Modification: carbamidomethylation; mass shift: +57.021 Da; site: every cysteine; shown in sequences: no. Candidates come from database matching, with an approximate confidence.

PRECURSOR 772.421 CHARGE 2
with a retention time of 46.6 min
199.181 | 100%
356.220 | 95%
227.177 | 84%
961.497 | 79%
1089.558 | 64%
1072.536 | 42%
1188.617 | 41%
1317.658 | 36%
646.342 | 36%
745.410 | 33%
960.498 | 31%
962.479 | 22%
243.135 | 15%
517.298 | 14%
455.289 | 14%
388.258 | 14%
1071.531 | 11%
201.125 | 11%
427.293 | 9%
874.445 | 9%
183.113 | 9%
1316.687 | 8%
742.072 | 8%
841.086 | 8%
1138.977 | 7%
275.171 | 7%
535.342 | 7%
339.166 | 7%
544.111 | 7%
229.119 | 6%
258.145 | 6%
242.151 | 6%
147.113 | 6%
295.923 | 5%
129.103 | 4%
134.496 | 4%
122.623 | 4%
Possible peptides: {"LLEVQSQ(deam)VEELQK": "85%", "LLEVQ(deam)SQVEELQK": "15%"}
The fragments leave the site open.
Elemental formula: C67H114N16O25; Calculated monoisotopic mass: 1542.8141 Da; Explained intensity: 81%; Backbone bonds with an ion: 11 of 12; From protein: Protein Hook homolog 3 (HOOK3, Q86VS8); Taxon: Homo sapiens; Measured neutral mass: 1542.827 Da; Stretches of unproven order: none
Fragment ions (best match): 147.113 -> y1 +K, 275.171 -> y2 +Q, 388.258 -> y3 +L, 517.298 -> y4 +E, 646.342 -> y5 +E, 745.410 -> y6 +V, 874.445 -> y7 +Q(deam), 961.497 -> y8 +S, 1089.558 -> y9 +Q, 1188.617 -> y10 +V, 1317.658 -> y11 +E, 227.177 -> b2 +LL, 356.220 -> b3 +E, 455.289 -> b4 +V, 129.103 -> y1-H2O, 258.145 -> y2-NH3, 1071.531 -> y9-H2O, 199.181 -> a2, 427.293 -> a4, 201.125 -> int. EV-CO, 229.119 -> int. EV, 242.151 -> int. LQ, 243.135 -> int. LE

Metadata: Sample source (organism): Homo sapiens. Digestion was done with trypsin. Tandem mass spectra were obtained by HCD.